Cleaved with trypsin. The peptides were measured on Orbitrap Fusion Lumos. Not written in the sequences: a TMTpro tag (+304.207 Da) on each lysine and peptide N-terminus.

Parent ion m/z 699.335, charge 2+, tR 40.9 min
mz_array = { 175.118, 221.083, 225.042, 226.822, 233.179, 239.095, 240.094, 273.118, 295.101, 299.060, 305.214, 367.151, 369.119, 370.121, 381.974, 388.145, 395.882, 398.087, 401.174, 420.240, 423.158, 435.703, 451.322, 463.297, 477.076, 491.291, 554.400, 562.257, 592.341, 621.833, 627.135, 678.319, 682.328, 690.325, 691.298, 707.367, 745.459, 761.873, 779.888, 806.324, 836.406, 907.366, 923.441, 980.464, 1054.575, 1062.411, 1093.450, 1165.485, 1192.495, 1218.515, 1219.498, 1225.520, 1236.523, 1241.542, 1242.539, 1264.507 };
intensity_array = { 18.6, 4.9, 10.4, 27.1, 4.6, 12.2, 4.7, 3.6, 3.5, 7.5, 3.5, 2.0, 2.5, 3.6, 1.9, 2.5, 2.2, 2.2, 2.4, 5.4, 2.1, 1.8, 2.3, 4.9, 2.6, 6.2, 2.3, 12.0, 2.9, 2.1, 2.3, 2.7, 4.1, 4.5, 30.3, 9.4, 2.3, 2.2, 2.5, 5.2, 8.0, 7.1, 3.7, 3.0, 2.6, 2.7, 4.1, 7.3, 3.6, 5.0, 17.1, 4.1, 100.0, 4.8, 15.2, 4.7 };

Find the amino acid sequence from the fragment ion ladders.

The precursor is at m/z 699.335, its charge is 2+, and its neutral mass is 1396.655 Da.

y series, C-terminal residue first, counted from water plus a proton (19.018):
y1 175.118: +156.100 = R
y ion 562.257: +387.139 = an open gap
y ion 691.298: +129.041 = maybe E
y ion 806.324: +115.026 = D
y ion 907.366: +101.042 = T
From the final y ion to the whole peptide (MH+): 490.30 = W with the terminal +304.21

b-ion series, N-terminus onward, starting at 1.007 (a proton):
b1 491.291: +490.284 = W with the terminal +304.21
b2 592.341: +101.050 = T
b3 707.367: +115.026 = D
b4 836.406: +129.039 = maybe E
b5 923.441: +87.035 = S
b6 980.464: +57.023 = G
Whole peptide (MH+, less water) minus the last b ion: 399.19 = an open gap

The complement of y 175.118 lies 243.09 from b 980.464: a gap, perhaps D + Q, or E + N, or G + W

The steps fix WTD[129.039 Da]SG[243.09 Da]R, where a mass stands for residues that they leave open.

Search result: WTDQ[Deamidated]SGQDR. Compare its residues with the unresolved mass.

129.039 = Q[Deamidated] (calculated 129.043)
243.09 = QD (calculated 243.086)
Its calculated mass is 1396.654 Da, and the precursor gives 1396.655.

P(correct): 99%
Annotated peaks:
| m/z | ion |
|---|---|
| 175.12 | y1 |
| 273.12 | y2-NH3 |
| 305.21 | intact tag |
| 388.15 | int SGQD |
| 401.17 | y3-NH3 |
| 463.30 | a1 |
| 491.29 | b1 |
| 562.26 | y5 |
| 592.34 | b2 |
| 690.33 | parent-H2O++ |
| 691.30 | y6 |
| 707.37 | b3 |
| 806.32 | y7 |
| 836.41 | b4 |
| 907.37 | y8 |
| 923.44 | b5 |
| 980.46 | b6 |